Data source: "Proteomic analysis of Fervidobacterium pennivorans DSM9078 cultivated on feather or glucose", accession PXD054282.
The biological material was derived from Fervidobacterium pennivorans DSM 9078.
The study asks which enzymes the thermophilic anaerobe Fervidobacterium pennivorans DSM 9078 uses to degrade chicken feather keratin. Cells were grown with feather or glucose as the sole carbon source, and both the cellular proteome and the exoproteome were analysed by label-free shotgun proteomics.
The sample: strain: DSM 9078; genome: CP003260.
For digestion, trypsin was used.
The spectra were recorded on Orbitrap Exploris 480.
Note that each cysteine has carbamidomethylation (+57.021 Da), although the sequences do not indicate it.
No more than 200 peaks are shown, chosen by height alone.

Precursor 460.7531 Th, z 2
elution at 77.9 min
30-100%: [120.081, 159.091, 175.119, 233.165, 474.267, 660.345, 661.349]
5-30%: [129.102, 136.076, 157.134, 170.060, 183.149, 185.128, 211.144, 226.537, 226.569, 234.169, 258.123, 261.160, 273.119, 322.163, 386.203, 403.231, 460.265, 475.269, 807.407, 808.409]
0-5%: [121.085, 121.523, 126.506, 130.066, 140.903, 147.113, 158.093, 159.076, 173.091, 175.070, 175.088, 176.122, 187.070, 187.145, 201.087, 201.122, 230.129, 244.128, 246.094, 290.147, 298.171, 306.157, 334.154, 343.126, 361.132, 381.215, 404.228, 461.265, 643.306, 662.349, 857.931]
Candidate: LFWALDR, probability 99%
Mods: none
Molecular formula: C45H65N11O10
Calculated monoisotopic mass: 919.4916 Da
Precursor error: +0.1 ppm
Explained intensity: 75%
Cleavages seen: 6 of 6
Protein match: Methylthioribose-1-phosphate isomerase (mtnA, H9U9M0)
Order taken from the database: none
Annotation:
120.081 → Imm-F
121.085 → Imm-F M+1
157.134 → internal-AL-CO
158.093 → y1-NH3
159.091 → Imm-W
175.119 → y1
176.122 → y1 M+1
185.128 → internal-AL
230.129 → internal-WA-CO
233.165 → a2
234.169 → a2 M+1
258.123 → internal-WA
261.160 → b2
273.119 → y2-NH3
290.147 → y2
322.163 → y5-NH3²⁺
334.154 → internal-FW
386.203 → y3-NH3
403.231 → y3
474.267 → y4
475.269 → y4 M+1
660.345 → y5
661.349 → y5 M+1
662.349 → y5 M+2
807.407 → y6
808.409 → y6 M+1